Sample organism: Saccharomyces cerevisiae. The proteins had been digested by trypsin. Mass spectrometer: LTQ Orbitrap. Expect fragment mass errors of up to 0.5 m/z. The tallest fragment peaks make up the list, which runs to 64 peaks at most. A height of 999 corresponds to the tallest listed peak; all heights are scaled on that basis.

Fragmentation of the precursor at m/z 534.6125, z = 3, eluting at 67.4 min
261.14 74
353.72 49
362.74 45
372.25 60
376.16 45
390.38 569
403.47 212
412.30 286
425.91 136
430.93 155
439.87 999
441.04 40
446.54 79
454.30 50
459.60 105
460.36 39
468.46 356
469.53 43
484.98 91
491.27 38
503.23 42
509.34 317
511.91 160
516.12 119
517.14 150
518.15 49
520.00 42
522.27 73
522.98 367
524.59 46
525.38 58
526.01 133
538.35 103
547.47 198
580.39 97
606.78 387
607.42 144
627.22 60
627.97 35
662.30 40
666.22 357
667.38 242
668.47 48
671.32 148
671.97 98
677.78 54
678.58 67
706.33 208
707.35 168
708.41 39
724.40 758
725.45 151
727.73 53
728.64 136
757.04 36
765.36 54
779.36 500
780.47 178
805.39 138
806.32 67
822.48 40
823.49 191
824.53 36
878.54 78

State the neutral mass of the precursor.
In daltons, 1600.816, from (m/z − 1.00728) × 3.

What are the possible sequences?
DHGEGGIIVGSALENK[Label:13C(6)]
Confidence: very high

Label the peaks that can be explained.
509.34 y4; 580.39 y5; 667.38 y6; 724.40 y7; 362.74 y7++; 823.49 y8; 412.30 y8++; 525.38 y10++; 666.22 b7; 779.36 b8; 390.38 b8++; 878.54 b9; 439.87 b9++; 468.46 b10++; 511.91 b11++; 547.47 b12++; 491.27 y4-H2O; 706.33 y7-H2O; 430.93 b9-H2O++; 538.35 b12-H2O++; 780.47 b8 isotope; 824.53 y8 isotope

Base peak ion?
The ion at m/z 439.87 is b9++, corresponding to the first 9 residues (DHGEGGIIV), charge 2+.